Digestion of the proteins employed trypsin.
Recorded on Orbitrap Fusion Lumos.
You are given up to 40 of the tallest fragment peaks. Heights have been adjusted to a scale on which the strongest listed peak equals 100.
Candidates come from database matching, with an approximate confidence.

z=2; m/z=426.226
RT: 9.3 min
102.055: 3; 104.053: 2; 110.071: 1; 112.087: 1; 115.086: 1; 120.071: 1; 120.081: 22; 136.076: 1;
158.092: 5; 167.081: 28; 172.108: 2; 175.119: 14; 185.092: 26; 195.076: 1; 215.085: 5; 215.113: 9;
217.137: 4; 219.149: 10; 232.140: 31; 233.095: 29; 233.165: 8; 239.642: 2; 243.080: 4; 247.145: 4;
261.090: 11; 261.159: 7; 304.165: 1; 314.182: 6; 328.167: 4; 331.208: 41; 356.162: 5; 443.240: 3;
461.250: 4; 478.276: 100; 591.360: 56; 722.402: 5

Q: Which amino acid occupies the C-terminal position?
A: Arginine (R)

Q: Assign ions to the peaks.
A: 175.119 (y1 +R) | 232.140 (y2 +G) | 331.208 (y3 +V) | 478.276 (y4 +F) | 239.642 (y4 2+) | 591.360 (y5 +I) | 722.402 (y6 +M) | 261.090 (b2 +EM) | 158.092 (y1-NH3) | 215.113 (y2-NH3) | 314.182 (y3-NH3) | 461.250 (y4-NH3) | 243.080 (b2-H2O) | 356.162 (b3-H2O) | 102.055 (a1) | 233.095 (a2) | 219.149 (FV-CO internal) | 233.165 (IF-CO internal) | 247.145 (FV internal) | 261.159 (IF internal) | 304.165 (FVG internal) | 104.053 (imm M) | 112.087 (imm R-NH3) | 120.081 (imm F)

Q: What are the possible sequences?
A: EMIFVGR, probability 0.99

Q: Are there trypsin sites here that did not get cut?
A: None.

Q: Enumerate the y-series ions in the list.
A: y1, y2, y3, y4, y5 and y6.

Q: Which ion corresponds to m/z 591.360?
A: The identity of the m/z 591.360 peak is y5: the last 5 residues (IFVGR), charge 1+.